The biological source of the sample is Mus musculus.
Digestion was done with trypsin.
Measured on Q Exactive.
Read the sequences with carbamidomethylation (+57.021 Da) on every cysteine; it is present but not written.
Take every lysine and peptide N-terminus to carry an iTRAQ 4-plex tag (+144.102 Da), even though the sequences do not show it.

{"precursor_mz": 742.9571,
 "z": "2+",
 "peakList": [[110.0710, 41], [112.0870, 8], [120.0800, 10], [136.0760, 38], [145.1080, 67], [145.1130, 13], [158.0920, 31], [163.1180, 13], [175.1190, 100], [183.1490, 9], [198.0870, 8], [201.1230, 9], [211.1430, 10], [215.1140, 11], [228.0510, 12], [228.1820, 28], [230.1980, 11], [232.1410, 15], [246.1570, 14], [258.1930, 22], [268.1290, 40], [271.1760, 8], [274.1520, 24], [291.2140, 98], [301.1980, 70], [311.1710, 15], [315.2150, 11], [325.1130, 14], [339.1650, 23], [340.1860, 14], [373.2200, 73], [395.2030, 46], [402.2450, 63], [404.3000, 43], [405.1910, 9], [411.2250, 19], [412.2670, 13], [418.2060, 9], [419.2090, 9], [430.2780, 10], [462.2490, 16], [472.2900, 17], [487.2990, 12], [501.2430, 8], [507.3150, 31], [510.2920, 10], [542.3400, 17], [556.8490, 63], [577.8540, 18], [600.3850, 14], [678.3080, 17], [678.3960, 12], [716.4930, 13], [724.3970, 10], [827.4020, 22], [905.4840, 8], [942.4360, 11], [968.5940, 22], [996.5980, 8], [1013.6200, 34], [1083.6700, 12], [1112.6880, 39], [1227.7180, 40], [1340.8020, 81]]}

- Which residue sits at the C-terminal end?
  It is arginine (R).

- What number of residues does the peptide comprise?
  11 residues.

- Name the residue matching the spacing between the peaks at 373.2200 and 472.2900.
  Spacing 99.0700 -> valine (V), residue mass 99.0684.

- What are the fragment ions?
  112.0870: imm R-NH3
145.1080: intact tag
158.0920: y1-NH3
175.1190: y1
215.1140: y2-NH3
230.1980: a1
232.1410: y2
258.1930: b1
340.1860: int. PLE
373.2200: b2
402.2450: y4
411.2250: int. PLEA
412.2670: b5-H2O(2+)
472.2900: b3
487.2990: int. DVK
507.3150: y8(2+)
510.2920: int. PLEAV
542.3400: b7(2+)
556.8490: y9(2+)
577.8540: b8(2+)
724.3970: y7-NH3
996.5980: y8-NH3
1013.6200: y8
1083.6700: b7
1112.6880: y9
1227.7180: y10

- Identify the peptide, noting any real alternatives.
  {"LDVKPLEAVGR": "99%"}

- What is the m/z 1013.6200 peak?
  The peak at m/z 1013.6200 belongs to y8, i.e. the last 8 residues (KPLEAVGR), charge 1+.